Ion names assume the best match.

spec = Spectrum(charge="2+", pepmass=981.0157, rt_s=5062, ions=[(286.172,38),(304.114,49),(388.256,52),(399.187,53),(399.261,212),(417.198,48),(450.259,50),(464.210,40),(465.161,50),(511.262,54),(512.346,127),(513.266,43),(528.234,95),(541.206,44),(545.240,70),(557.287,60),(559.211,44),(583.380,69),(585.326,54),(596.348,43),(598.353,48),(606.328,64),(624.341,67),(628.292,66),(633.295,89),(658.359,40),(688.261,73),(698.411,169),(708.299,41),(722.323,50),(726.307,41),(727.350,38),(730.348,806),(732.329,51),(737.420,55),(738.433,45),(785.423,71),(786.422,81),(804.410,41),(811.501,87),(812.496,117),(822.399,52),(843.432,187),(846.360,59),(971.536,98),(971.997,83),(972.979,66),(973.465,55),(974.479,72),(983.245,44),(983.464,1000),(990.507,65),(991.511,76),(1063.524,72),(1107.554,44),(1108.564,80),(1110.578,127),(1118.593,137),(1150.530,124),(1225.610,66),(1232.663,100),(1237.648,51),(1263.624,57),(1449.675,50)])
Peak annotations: nothing assigned
Likeliest peptide: no peptide assigned
Neutral mass: 1960.017 Da

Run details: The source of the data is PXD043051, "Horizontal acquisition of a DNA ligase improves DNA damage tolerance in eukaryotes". Sample: Adineta vaga. The sample: material: whole animal soluble protein extract. Digestion was done with trypsin. Acquisition was done on timsTOF Pro.